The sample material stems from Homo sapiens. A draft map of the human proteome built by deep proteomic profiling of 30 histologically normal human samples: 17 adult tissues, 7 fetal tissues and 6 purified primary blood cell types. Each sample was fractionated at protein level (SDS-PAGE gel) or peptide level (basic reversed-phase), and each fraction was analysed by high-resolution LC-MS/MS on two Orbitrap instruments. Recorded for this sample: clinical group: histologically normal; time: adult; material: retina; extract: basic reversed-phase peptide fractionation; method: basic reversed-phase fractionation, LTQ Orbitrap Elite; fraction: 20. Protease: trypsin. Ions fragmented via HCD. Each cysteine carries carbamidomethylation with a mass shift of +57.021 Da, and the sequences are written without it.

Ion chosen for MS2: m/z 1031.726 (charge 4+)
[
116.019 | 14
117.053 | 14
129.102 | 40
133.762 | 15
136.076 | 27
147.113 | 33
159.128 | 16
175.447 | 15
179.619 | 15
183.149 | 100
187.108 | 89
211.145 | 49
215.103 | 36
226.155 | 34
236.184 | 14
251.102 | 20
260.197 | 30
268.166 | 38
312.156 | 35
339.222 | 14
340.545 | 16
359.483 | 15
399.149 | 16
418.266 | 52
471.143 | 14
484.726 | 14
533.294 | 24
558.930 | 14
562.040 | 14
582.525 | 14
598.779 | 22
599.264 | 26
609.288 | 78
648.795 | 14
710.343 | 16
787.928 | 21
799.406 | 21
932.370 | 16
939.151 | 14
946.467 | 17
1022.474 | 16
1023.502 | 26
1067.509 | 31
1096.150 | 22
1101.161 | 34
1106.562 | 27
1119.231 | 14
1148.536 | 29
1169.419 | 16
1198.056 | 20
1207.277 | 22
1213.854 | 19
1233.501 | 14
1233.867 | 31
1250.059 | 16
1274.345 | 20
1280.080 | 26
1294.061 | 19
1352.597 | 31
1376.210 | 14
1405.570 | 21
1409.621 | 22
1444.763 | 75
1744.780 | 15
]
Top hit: DVPLGPEDPKEEDGSFDYSDEDNKPLQGSQTSLDGTIK via the M+1 peak (confidence 90%)
Mods: none; Molecular formula: C175H268N44O71; Calculated mass: 4121.8713 Da; Bonds covered: 9 of 37; Protein: Neurofascin (NFASC, O94856); Neutral mass: 4122.875 Da (M+1 peak)
Identified fragments: 147.113 (y1); 260.197 (y2); 418.266 (y4); 533.294 (y5); 1106.562 (y11); 1444.763 (y14); 1023.502 (y19²⁺); 215.103 (b2); 312.156 (b3); 129.102 (y1-H2O); 187.108 (a2); 268.166 (PLG internal); 399.149 (GPED internal); 599.264 (PKEED internal); 609.288 (PLGPED internal); 136.076 (Y immonium)